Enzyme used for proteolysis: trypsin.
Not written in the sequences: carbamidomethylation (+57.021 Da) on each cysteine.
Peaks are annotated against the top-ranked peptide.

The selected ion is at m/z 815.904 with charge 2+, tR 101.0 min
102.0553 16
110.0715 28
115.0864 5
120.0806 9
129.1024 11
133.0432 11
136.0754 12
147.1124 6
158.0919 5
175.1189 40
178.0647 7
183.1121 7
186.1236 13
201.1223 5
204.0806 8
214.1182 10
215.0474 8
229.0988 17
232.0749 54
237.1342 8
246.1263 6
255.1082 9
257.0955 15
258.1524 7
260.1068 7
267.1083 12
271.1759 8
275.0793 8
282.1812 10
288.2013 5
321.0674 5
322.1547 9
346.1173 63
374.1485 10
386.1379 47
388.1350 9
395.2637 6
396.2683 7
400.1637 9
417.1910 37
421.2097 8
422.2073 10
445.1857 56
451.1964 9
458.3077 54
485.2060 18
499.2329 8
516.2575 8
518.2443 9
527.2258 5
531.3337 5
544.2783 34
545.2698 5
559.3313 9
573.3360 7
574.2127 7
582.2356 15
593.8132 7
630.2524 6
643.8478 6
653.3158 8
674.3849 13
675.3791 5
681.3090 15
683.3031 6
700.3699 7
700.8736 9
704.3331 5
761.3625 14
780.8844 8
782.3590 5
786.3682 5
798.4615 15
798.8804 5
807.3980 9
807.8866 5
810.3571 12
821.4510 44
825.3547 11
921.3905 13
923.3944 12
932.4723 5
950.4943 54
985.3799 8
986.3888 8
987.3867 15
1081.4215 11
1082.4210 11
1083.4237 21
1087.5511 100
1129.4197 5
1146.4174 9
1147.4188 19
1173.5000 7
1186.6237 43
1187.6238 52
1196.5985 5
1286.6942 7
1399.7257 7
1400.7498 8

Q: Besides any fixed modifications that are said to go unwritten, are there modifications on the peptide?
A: None.

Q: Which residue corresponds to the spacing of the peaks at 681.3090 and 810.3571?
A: The gap comes to 129.0481. The residue that fits is glutamate (E), residue mass 129.0426.

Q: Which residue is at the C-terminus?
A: Arginine, symbol R.

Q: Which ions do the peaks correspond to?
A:
m/z 175.1189: y1 +R
m/z 288.2013: y2 +I
m/z 458.3077: y4 +AV
m/z 573.3360: y5 +D
m/z 674.3849: y6 +T
m/z 821.4510: y7 +F
m/z 950.4943: y8 +E
m/z 1087.5511: y9 +H
m/z 544.2783: y9²⁺
m/z 1186.6237: y10 +V
m/z 593.8132: y10²⁺
m/z 1399.7257: y12 +NV
m/z 700.3699: y12²⁺
m/z 232.0749: b2 +AC
m/z 346.1173: b3 +N
m/z 445.1857: b4 +V
m/z 681.3090: b6 +VH
m/z 810.3571: b7 +E
m/z 1173.5000: b10 +FTD
m/z 158.0919: y1-NH3
m/z 271.1759: y2-NH3
m/z 527.2258: b5-NH3
m/z 204.0806: a2
m/z 417.1910: a4
m/z 653.3158: a6
m/z 782.3590: a7
m/z 807.3980: precursor-NH3²⁺
m/z 186.1236: NV-CO internal
m/z 214.1182: NV internal
m/z 237.1342: VH internal
m/z 267.1083: HE internal
m/z 275.0793: CN internal
m/z 374.1485: CNV internal
m/z 102.0553: immonium E
m/z 110.0715: immonium H
m/z 120.0806: immonium F
m/z 133.0432: immonium C(cam)
m/z 700.8736: y12²⁺+i
m/z 1187.6238: y10+i

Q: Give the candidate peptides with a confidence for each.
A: ACNVVHEFTDAVIR, almost certain

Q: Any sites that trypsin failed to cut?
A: No.

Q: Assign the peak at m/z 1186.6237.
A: The signal at m/z 1186.6237 corresponds to y10, namely the last 10 residues (VHEFTDAVIR), charge 1+.

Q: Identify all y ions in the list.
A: y1, y2, y4, y5, y6, y7, y8, y9, y10 and y12.